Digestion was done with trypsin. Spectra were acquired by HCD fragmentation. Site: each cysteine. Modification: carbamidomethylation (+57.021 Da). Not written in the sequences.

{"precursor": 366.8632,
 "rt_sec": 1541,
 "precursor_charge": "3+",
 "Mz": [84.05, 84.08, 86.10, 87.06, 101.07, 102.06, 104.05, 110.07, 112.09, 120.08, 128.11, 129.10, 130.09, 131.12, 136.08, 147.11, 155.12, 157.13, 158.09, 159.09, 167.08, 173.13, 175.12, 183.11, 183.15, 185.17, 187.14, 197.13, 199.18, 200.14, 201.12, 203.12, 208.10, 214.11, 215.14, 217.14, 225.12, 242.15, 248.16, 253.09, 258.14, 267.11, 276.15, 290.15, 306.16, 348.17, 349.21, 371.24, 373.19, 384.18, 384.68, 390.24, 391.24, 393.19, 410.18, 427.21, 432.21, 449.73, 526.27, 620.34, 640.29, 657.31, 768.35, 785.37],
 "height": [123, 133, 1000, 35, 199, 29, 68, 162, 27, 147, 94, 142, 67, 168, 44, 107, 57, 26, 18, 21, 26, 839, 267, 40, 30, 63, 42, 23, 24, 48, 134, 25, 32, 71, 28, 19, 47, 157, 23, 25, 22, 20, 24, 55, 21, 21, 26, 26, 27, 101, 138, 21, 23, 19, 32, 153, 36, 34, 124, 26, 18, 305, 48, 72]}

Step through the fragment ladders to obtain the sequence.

Neutral mass 1097.568 Da (precursor m/z 366.8632, 3+).

y ladder, starting at 19.018 for water plus a proton, read from the C-terminus:
y1 175.12: +156.10 = R
y2 290.15: +115.03 = D
y3 427.21: +137.06 = H
y4 526.27: +99.06 = V
y5 657.31: +131.04 = M
y6 785.37: +128.06 = Q
Remaining mass between the last y ion and MH+: 313.21 = an unresolved gap

Combined: (313.21 Da)QMVHDR. These steps give only the mass of each gap.

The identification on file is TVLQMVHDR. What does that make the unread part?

313.21 = TVL (calculated 313.200)
Peptide mass: 1097.565 Da (calculated).

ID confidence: almost certain, 99%
Fragment annotation: 175.12 = y1, 290.15 = y2, 427.21 = y3, 214.11 = y3++, 526.27 = y4, 657.31 = y5, 785.37 = y6, 393.19 = y6++, 449.73 = y7++, 201.12 = b2, 158.09 = y1-NH3, 410.18 = y3-NH3, 640.29 = y5-NH3, 768.35 = y6-NH3, 384.18 = y6-H2O++, 384.68 = y6-NH3++, 183.11 = b2-H2O, 173.13 = a2, 242.15 = internal LQ, 253.09 = internal HD, 373.19 = internal LQM, 84.05 = Q-NH3 immonium, 86.10 = L/I immonium, 101.07 = Q immonium, 104.05 = M immonium, 110.07 = H immonium, 112.09 = R-NH3 immonium